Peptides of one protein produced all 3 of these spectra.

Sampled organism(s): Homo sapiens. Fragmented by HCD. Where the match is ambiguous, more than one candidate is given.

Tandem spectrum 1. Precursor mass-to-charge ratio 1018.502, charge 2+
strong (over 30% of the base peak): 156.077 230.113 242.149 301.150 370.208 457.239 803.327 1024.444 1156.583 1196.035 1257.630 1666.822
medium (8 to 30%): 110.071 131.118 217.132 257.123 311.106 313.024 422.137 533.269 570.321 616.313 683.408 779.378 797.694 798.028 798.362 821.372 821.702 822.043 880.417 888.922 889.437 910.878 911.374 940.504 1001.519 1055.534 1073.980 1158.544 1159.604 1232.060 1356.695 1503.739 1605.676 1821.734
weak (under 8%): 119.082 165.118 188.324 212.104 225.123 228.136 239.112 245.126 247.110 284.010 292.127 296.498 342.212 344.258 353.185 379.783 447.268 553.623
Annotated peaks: 110.071: Imm-H | 156.077: y1 | 225.123: b2-NH3 | 239.112: y2-H2O | 242.149: b2 | 247.110: int(M[+15.9949]V) | 257.123: y2 | 292.127: int(QY) | 311.106: int(YM[+15.9949]) | 342.212: a3 | 353.185: b3-NH3 | 370.208: b3 | 457.239: y4 | 533.269: b4 | 570.321: y5 | 683.408: y6 | 779.378: b6 | 880.417: b7 | 888.922: y15-H2O(2+) | 940.504: y8 | 1055.534: y9 | 1156.583: y10 | 1257.630: y11 | 1356.695: y12 | 1503.739: y13
Leading candidate: LQQYM[+15.9949]VTTDEQLISLTH (confidence 99%)

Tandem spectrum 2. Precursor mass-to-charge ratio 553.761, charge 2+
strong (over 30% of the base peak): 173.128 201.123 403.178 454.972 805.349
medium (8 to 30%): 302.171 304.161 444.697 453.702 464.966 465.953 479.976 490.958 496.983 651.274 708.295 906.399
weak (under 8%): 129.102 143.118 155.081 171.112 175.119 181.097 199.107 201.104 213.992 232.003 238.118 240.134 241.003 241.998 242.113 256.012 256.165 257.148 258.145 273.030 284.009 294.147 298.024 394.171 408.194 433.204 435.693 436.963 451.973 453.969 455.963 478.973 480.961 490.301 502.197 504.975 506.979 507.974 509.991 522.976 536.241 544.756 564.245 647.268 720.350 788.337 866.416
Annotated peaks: 155.081: int(PG) | 171.112: int(TP-CO) | 173.128: a2 | 175.119: y1 | 181.097: int(TP-H2O) | 199.107: int(TP) | 201.123: b2 | 242.113: int(PGS) | 302.171: b3 | 304.161: y2 | 394.171: y7-H2O(2+) | 403.178: y7(2+) | 433.204: y3 | 444.697: y8-H2O(2+) | 453.702: y8(2+) | 502.197: int(PGSME) | 544.756: parent-H2O(2+) | 564.245: y4 | 651.274: y5 | 708.295: y6 | 805.349: y7 | 906.399: y8
Leading candidate: SLTPGSMEER (confidence 99%)

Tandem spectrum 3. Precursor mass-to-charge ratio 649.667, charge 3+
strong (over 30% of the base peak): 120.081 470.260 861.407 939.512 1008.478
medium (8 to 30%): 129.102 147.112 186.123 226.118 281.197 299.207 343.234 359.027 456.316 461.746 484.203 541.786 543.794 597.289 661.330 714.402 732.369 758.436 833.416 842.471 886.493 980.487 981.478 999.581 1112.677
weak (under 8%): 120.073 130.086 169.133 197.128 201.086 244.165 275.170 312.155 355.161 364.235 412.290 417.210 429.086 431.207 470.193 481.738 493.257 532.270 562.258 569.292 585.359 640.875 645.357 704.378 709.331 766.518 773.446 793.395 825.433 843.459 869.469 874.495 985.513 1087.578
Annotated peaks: 120.081: Imm-F | 129.102: y1-H2O | 130.086: y1-NH3 | 147.112: y1 | 169.133: int(PV-CO) | 197.128: int(PV) | 201.086: int(AE) | 226.118: int(PQ) | 343.234: y3 | 355.161: int(PQE) | 431.207: b7(2+) | 456.316: y4 | 461.746: y8-NH3(2+) | 470.260: y8(2+) | 484.203: int(PQEE) | 543.794: y9(2+) | 562.258: b4 | 585.359: y5 | 597.289: int(PQEEL) | 661.330: b5 | 714.402: y6 | 732.369: b6 | 825.433: y7-NH3 | 833.416: a7 | 861.407: b7 | 939.512: y8 | 980.487: a8 | 1008.478: b8
Leading candidate: FREEVAEFPQEELPVK (confidence 99%)

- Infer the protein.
  Spindle and centriole-associated protein 1 (SPICE1, Q8N0Z3).

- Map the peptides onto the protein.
  LQQYMVTTDEQLISLTH (432-448), FREEVAEFPQEELPVK (493-508), SLTPGSMEER (721-730).

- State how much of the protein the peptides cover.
  Together they cover 43 out of 855 residues (5%).